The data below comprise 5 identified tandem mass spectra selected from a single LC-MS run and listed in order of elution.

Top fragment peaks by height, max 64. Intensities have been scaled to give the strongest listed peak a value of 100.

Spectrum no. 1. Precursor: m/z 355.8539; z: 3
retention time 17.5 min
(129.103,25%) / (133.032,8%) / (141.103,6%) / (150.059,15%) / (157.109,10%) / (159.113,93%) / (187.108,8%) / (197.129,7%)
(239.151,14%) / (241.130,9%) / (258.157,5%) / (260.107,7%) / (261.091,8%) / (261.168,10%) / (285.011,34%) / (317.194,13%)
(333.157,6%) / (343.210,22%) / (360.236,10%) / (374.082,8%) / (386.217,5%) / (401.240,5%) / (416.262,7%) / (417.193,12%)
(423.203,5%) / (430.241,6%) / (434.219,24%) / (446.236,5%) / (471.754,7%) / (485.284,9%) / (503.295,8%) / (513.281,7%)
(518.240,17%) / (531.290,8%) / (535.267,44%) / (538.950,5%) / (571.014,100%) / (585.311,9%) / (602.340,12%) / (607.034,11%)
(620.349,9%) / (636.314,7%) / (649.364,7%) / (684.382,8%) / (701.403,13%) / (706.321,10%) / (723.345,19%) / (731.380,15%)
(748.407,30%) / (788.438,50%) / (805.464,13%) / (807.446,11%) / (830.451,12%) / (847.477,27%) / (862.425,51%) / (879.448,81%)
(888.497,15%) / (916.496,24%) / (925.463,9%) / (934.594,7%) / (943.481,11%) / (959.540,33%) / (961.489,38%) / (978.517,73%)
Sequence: SVRSTTRQM
Confidence: firm, 99%
Alternatives: n/a
Calculated mass: 1064.5397 Da
Species: Homo sapiens
Annotated peaks:
(129.103,25%) = ? / (133.032,8%) = ? / (141.103,6%) = ? / (150.059,15%) = y1 / (157.109,10%) = ? / (159.113,93%) = a2 / (187.108,8%) = b2 / (197.129,7%) = ?
(239.151,14%) = ? / (241.130,9%) = ? / (258.157,5%) = int(TR) / (260.107,7%) = y2-H2O / (261.091,8%) = y2-NH3 / (261.168,10%) = ? / (285.011,34%) = ? / (317.194,13%) = ?
(333.157,6%) = ? / (343.210,22%) = b3 / (360.236,10%) = ? / (374.082,8%) = ? / (386.217,5%) = int(TRQ) / (401.240,5%) = ? / (416.262,7%) = ? / (417.193,12%) = y3-NH3
(423.203,5%) = ? / (430.241,6%) = b4 / (434.219,24%) = y3 / (446.236,5%) = int(RSTT) / (471.754,7%) = ? / (485.284,9%) = ? / (503.295,8%) = a5 / (513.281,7%) = b5-H2O
(518.240,17%) = y4-NH3 / (531.290,8%) = b5 / (535.267,44%) = y4 / (538.950,5%) = ? / (571.014,100%) = ? / (585.311,9%) = ? / (602.340,12%) = ? / (607.034,11%) = ?
(620.349,9%) = ? / (636.314,7%) = y5 / (649.364,7%) = ? / (684.382,8%) = ? / (701.403,13%) = ? / (706.321,10%) = y6-NH3 / (723.345,19%) = y6 / (731.380,15%) = ?
(748.407,30%) = ? / (788.438,50%) = b7 / (805.464,13%) = ? / (807.446,11%) = ? / (830.451,12%) = ? / (847.477,27%) = ? / (862.425,51%) = y7-NH3 / (879.448,81%) = y7
(888.497,15%) = a8 / (916.496,24%) = b8 / (925.463,9%) = ? / (934.594,7%) = ? / (943.481,11%) = ? / (959.540,33%) = ? / (961.489,38%) = y8-NH3 / (978.517,73%) = y8

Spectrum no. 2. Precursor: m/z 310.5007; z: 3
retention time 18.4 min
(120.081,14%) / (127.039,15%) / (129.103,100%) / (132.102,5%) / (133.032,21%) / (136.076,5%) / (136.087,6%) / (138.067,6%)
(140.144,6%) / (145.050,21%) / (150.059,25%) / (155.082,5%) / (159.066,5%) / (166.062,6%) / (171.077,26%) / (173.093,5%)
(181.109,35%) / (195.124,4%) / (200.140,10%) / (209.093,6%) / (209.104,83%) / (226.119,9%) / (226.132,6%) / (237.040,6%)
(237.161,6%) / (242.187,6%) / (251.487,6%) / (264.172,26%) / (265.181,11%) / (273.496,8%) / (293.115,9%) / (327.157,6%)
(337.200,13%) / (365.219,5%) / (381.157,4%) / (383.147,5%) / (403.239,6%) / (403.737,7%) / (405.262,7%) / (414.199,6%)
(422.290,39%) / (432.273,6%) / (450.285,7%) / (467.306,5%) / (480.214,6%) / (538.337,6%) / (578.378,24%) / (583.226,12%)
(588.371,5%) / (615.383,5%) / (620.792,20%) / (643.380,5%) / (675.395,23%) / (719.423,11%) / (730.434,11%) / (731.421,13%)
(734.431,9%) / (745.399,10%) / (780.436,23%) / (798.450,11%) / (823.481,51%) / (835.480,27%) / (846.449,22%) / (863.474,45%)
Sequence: HAKIKDSM
Confidence: firm, 98%
Alternatives: n/a
Calculated mass: 928.4800 Da
Species: Homo sapiens
Annotated peaks:
(120.081,14%) = ? / (127.039,15%) = ? / (129.103,100%) = ? / (132.102,5%) = ? / (133.032,21%) = ? / (136.076,5%) = ? / (136.087,6%) = ? / (138.067,6%) = ?
(140.144,6%) = ? / (145.050,21%) = ? / (150.059,25%) = y1 / (155.082,5%) = ? / (159.066,5%) = ? / (166.062,6%) = ? / (171.077,26%) = ? / (173.093,5%) = ?
(181.109,35%) = a2 / (195.124,4%) = ? / (200.140,10%) = ? / (209.093,6%) = ? / (209.104,83%) = b2 / (226.119,9%) = ? / (226.132,6%) = ? / (237.040,6%) = ?
(237.161,6%) = ? / (242.187,6%) = ? / (251.487,6%) = ? / (264.172,26%) = ? / (265.181,11%) = ? / (273.496,8%) = ? / (293.115,9%) = ? / (327.157,6%) = ?
(337.200,13%) = b3 / (365.219,5%) = ? / (381.157,4%) = ? / (383.147,5%) = ? / (403.239,6%) = ? / (403.737,7%) = ? / (405.262,7%) = ? / (414.199,6%) = ?
(422.290,39%) = a4 / (432.273,6%) = b4-H2O / (450.285,7%) = b4 / (467.306,5%) = ? / (480.214,6%) = y4 / (538.337,6%) = ? / (578.378,24%) = b5 / (583.226,12%) = ?
(588.371,5%) = ? / (615.383,5%) = ? / (620.792,20%) = ? / (643.380,5%) = ? / (675.395,23%) = b6-H2O / (719.423,11%) = ? / (730.434,11%) = ? / (731.421,13%) = ?
(734.431,9%) = ? / (745.399,10%) = ? / (780.436,23%) = b7 / (798.450,11%) = ? / (823.481,51%) = ? / (835.480,27%) = ? / (846.449,22%) = ? / (863.474,45%) = ?

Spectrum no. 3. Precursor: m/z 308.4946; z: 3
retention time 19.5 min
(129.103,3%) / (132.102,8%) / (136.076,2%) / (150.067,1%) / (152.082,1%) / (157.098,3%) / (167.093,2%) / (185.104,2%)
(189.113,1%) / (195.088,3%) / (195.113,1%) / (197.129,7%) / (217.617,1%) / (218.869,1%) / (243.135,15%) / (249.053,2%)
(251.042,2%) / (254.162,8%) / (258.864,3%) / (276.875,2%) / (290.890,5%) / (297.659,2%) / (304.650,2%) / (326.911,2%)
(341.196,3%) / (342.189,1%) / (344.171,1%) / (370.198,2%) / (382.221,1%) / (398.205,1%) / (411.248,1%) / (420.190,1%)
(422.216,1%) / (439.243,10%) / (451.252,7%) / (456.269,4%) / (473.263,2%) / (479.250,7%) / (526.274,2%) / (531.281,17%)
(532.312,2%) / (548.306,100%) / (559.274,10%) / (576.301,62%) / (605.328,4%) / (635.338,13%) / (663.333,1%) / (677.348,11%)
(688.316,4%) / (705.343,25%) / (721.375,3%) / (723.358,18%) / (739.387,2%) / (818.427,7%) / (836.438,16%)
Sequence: SPRQGHEL
Confidence: good, 90%
Alternatives: n/a
Calculated mass: 922.4621 Da
Species: Homo sapiens
Annotated peaks:
(129.103,3%) = ? / (132.102,8%) = y1 / (136.076,2%) = ? / (150.067,1%) = ? / (152.082,1%) = ? / (157.098,3%) = a2 / (167.093,2%) = ? / (185.104,2%) = ?
(189.113,1%) = ? / (195.088,3%) = ? / (195.113,1%) = ? / (197.129,7%) = ? / (217.617,1%) = ? / (218.869,1%) = ? / (243.135,15%) = y2-H2O / (249.053,2%) = ?
(251.042,2%) = ? / (254.162,8%) = ? / (258.864,3%) = ? / (276.875,2%) = ? / (290.890,5%) = ? / (297.659,2%) = ? / (304.650,2%) = ? / (326.911,2%) = ?
(341.196,3%) = b3 / (342.189,1%) = ? / (344.171,1%) = ? / (370.198,2%) = y6^2 / (382.221,1%) = ? / (398.205,1%) = y3 / (411.248,1%) = ? / (420.190,1%) = ?
(422.216,1%) = ? / (439.243,10%) = ? / (451.252,7%) = ? / (456.269,4%) = ? / (473.263,2%) = ? / (479.250,7%) = ? / (526.274,2%) = b5 / (531.281,17%) = ?
(532.312,2%) = ? / (548.306,100%) = ? / (559.274,10%) = ? / (576.301,62%) = ? / (605.328,4%) = ? / (635.338,13%) = a6 / (663.333,1%) = b6 / (677.348,11%) = ?
(688.316,4%) = ? / (705.343,25%) = ? / (721.375,3%) = y6-H2O / (723.358,18%) = ? / (739.387,2%) = y6 / (818.427,7%) = y7-H2O / (836.438,16%) = y7

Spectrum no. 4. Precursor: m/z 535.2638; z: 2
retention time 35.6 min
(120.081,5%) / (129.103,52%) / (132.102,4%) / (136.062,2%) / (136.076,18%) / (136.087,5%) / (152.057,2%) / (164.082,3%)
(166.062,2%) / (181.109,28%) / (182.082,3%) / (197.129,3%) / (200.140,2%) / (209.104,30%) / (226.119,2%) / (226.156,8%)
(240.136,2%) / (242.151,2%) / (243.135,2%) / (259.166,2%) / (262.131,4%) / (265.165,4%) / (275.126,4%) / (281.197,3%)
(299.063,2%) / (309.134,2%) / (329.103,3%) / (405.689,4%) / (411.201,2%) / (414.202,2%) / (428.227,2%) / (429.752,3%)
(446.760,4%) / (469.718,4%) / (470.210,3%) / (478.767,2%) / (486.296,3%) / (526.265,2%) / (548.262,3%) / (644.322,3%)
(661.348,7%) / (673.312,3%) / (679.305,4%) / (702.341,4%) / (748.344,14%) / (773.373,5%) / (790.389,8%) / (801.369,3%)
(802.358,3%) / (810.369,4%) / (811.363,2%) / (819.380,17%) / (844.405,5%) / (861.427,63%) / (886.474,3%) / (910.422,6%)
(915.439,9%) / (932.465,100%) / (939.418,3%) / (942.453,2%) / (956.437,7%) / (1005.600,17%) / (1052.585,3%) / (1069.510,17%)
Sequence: HAAERMNQL
Confidence: firm, 99%
Alternatives: n/a
Calculated mass: 1068.5135 Da
Species: Homo sapiens
Annotated peaks:
(120.081,5%) = ? / (129.103,52%) = ? / (132.102,4%) = y1 / (136.062,2%) = ? / (136.076,18%) = ? / (136.087,5%) = ? / (152.057,2%) = ? / (164.082,3%) = ?
(166.062,2%) = ? / (181.109,28%) = a2 / (182.082,3%) = ? / (197.129,3%) = ? / (200.140,2%) = ? / (209.104,30%) = b2 / (226.119,2%) = ? / (226.156,8%) = ?
(240.136,2%) = ? / (242.151,2%) = y2-H2O / (243.135,2%) = y2-NH3 / (259.166,2%) = ? / (262.131,4%) = b3-H2O / (265.165,4%) = ? / (275.126,4%) = ? / (281.197,3%) = ?
(299.063,2%) = ? / (309.134,2%) = ? / (329.103,3%) = ? / (405.689,4%) = b7^2 / (411.201,2%) = ? / (414.202,2%) = ? / (428.227,2%) = int(AAER) / (429.752,3%) = ?
(446.760,4%) = ? / (469.718,4%) = b8^2 / (470.210,3%) = ? / (478.767,2%) = ? / (486.296,3%) = ? / (526.265,2%) = prec-H2O^2 / (548.262,3%) = b5-NH3 / (644.322,3%) = y5-NH3
(661.348,7%) = y5 / (673.312,3%) = ? / (679.305,4%) = b6-NH3 / (702.341,4%) = ? / (748.344,14%) = ? / (773.373,5%) = ? / (790.389,8%) = y6 / (801.369,3%) = ?
(802.358,3%) = ? / (810.369,4%) = b7 / (811.363,2%) = ? / (819.380,17%) = ? / (844.405,5%) = y7-NH3 / (861.427,63%) = y7 / (886.474,3%) = ? / (910.422,6%) = ?
(915.439,9%) = y8-NH3 / (932.465,100%) = y8 / (939.418,3%) = ? / (942.453,2%) = ? / (956.437,7%) = ? / (1005.600,17%) = ? / (1052.585,3%) = ? / (1069.510,17%) = ?

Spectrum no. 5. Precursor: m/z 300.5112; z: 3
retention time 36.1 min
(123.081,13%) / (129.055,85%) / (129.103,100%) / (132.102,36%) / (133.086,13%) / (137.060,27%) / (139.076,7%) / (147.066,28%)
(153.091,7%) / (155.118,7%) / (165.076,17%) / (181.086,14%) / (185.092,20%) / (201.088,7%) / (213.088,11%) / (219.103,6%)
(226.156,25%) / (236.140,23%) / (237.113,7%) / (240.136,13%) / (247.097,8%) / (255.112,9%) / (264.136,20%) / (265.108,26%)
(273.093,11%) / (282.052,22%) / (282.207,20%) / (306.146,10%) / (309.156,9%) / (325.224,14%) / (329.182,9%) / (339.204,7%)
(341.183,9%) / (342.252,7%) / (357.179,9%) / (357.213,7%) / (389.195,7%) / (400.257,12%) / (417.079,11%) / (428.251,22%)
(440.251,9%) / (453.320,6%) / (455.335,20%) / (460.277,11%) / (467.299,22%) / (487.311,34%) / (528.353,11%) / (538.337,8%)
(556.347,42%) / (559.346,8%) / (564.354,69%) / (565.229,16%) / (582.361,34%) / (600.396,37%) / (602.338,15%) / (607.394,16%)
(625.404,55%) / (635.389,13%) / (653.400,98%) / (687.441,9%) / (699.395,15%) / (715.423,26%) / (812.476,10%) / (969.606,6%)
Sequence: DPKVKEAL
Confidence: good, 90%
Alternatives: n/a
Calculated mass: 898.5124 Da
Species: Homo sapiens
Annotated peaks:
(123.081,13%) = ? / (129.055,85%) = ? / (129.103,100%) = ? / (132.102,36%) = y1 / (133.086,13%) = ? / (137.060,27%) = ? / (139.076,7%) = ? / (147.066,28%) = ?
(153.091,7%) = ? / (155.118,7%) = ? / (165.076,17%) = ? / (181.086,14%) = ? / (185.092,20%) = a2 / (201.088,7%) = ? / (213.088,11%) = b2 / (219.103,6%) = ?
(226.156,25%) = ? / (236.140,23%) = ? / (237.113,7%) = ? / (240.136,13%) = ? / (247.097,8%) = ? / (255.112,9%) = ? / (264.136,20%) = ? / (265.108,26%) = ?
(273.093,11%) = ? / (282.052,22%) = ? / (282.207,20%) = ? / (306.146,10%) = ? / (309.156,9%) = ? / (325.224,14%) = ? / (329.182,9%) = ? / (339.204,7%) = ?
(341.183,9%) = b3 / (342.252,7%) = ? / (357.179,9%) = ? / (357.213,7%) = ? / (389.195,7%) = ? / (400.257,12%) = ? / (417.079,11%) = ? / (428.251,22%) = ?
(440.251,9%) = b4 / (453.320,6%) = ? / (455.335,20%) = ? / (460.277,11%) = y4 / (467.299,22%) = ? / (487.311,34%) = ? / (528.353,11%) = ? / (538.337,8%) = ?
(556.347,42%) = ? / (559.346,8%) = y5 / (564.354,69%) = ? / (565.229,16%) = ? / (582.361,34%) = ? / (600.396,37%) = ? / (602.338,15%) = ? / (607.394,16%) = ?
(625.404,55%) = ? / (635.389,13%) = ? / (653.400,98%) = ? / (687.441,9%) = y6 / (699.395,15%) = ? / (715.423,26%) = ? / (812.476,10%) = ? / (969.606,6%) = ?

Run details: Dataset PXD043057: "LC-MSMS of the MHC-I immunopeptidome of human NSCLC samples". The sample material stems from Homo sapiens. Experimental condition: material: lung tumor tissue; clinical group: non-small cell lung carcinoma; extract: MHC class I immunoprecipitation (W6/32), eluted peptides. No protease digestion was performed before the peptides were measured. Spectra were acquired on orbitrap.